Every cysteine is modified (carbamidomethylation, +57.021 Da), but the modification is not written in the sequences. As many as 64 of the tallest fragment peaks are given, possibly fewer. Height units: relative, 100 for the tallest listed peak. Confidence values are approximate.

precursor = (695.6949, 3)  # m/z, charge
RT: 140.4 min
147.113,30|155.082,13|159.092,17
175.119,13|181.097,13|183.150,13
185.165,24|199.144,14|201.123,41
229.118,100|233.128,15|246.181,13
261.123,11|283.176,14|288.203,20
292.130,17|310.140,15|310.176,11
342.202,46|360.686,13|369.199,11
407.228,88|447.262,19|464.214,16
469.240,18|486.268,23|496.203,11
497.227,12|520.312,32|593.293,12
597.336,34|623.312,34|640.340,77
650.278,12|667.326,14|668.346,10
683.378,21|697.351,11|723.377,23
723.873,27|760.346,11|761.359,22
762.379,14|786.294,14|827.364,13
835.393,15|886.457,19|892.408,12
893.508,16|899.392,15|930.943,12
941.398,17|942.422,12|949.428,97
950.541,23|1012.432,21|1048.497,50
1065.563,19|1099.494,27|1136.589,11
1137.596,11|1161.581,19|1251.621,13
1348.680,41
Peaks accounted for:
m/z 147.113: y1+
m/z 283.176: b2-NH3+
m/z 310.140: int PPD
m/z 310.176: y2+
m/z 360.686: b7-NH3++
m/z 369.199: b7++
m/z 407.228: y3+
m/z 447.262: y7++
m/z 464.214: int PGPPD
m/z 469.240: b4-NH3+
m/z 486.268: b4+
m/z 496.203: int PPDAD
m/z 520.312: y4+
m/z 623.312: b6-NH3+
m/z 640.340: b6+
m/z 683.378: y5+
m/z 723.377: y13++
m/z 723.873: y13++ 13C
m/z 893.508: y7+
m/z 950.541: y8+
m/z 1065.563: y9+
m/z 1136.589: y10+
m/z 1137.596: y10+ 13C
m/z 1251.621: y11+
m/z 1348.680: y12+
ID: [+43.0058]-KKGEPGPPDADGPLYLPYK [very strong]
Mods: carbamylation on the N-terminus | Molecular formula: C96H145N23O29 | Precursor mass error: +2.4 ppm | Source protein: Ribosome-binding protein 1 (RRBP1, Q9P2E9) | Location: 633-651 | Organism: Homo sapiens | Measured neutral mass: 2084.063 Da | Stretches of unproven order: K1-E4, P5-G6, P13-L14

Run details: The sample analysed here came from Homo sapiens. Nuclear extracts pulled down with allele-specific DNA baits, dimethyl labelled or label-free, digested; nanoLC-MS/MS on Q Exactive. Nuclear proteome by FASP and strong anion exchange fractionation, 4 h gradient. Conditions of this sample: strain: LoVo. Protein digestion was performed with trypsin. Acquired with HCD fragmentation.